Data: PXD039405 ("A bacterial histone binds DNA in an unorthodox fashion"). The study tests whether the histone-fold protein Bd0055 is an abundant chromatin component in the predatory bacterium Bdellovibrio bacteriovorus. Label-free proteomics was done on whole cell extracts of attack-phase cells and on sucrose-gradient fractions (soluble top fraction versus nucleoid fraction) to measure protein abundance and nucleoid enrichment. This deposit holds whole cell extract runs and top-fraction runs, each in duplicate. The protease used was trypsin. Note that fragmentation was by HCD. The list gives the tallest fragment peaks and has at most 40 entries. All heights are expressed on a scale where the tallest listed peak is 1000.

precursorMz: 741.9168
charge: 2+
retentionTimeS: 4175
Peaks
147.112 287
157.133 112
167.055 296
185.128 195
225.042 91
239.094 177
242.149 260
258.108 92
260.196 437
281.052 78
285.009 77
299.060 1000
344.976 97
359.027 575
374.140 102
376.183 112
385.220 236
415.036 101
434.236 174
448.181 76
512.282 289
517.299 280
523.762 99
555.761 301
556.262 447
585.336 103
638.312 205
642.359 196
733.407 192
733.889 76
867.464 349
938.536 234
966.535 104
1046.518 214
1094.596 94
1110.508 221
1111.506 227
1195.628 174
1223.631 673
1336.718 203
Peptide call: RIDTVGPQVGAELK, 0.99
PTMs: none
Monoisotopic mass: 1481.8202 Da
Precursor error: -0.8 ppm
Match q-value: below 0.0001
Source protein: Protein-export membrane protein SecF (secF, Q6MKZ3)
Neutral mass: 1481.819 Da
Residues whose order the peaks leave open: R1-D3, T4-V5, P7-Q8
Interpreted peaks: y(1) at 147.11; int. GAE at 258.11; y(2) at 260.20; b(3) at 385.22; b(8)(2+) at 434.24; b(10)(2+) at 512.28; y(5) at 517.30; b(5) at 585.34; b(6) at 642.36; precursor-17(2+) at 733.41; b(8) at 867.46; a(9) at 938.54; b(9) at 966.54; b(11) at 1094.60; y(12)-18 at 1195.63; b(12) at 1223.63; b(13) at 1336.72
Looks chimeric with: LAGEPM(ox)EVYVNDK, charge 2, m/z 740.85; its peaks: b(2) at 185.13; b(3) at 242.15; y(3) at 376.18; y(5) at 638.31; y(9) at 1110.51